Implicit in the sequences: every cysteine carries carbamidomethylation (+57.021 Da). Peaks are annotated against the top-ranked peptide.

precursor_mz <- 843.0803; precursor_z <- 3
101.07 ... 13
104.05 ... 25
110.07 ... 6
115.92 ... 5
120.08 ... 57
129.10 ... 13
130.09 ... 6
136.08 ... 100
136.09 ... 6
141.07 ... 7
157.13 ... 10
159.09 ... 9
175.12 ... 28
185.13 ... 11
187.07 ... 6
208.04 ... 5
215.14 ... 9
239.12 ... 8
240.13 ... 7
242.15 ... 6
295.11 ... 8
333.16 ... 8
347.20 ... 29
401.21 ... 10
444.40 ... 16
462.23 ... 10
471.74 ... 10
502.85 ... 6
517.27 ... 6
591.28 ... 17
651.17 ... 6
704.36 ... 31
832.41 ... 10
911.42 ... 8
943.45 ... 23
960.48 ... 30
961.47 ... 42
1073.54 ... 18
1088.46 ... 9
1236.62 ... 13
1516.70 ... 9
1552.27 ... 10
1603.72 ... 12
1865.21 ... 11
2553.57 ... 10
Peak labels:
m/z 101.07: immonium Q
m/z 104.05: immonium M
m/z 120.08: immonium F
m/z 136.08: immonium Y
m/z 157.13: a2
m/z 175.12: y1
m/z 185.13: b2
m/z 242.15: int(IQ)
m/z 333.16: int(AFN)
m/z 347.20: y3
m/z 462.23: y4
m/z 471.74: y8-H2O^2
m/z 517.27: b5
m/z 591.28: y5
m/z 704.36: y6
m/z 832.41: y7
m/z 943.45: b9-H2O
m/z 960.48: y8
m/z 961.47: b9
m/z 1073.54: y9
m/z 1236.62: y10
Best match: LAFNALEDSAQMYIQQLEDTAR
Confidence: near certain
PTMs: none
Chemical formula: C109H171N29O38S
Precursor mass error: +5.1 ppm
Matched intensity: 71%
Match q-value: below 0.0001
Measured neutral mass: 2526.219 Da
Order not fixed by the main ion series: L1-A2, F3-A5, L6-S9, A10-M12, T20-A21

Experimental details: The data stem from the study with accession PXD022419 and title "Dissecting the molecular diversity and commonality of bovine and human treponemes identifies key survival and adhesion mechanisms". Experimental condition: material: cell pellet. The protease here was trypsin. Spectra from Q Exactive.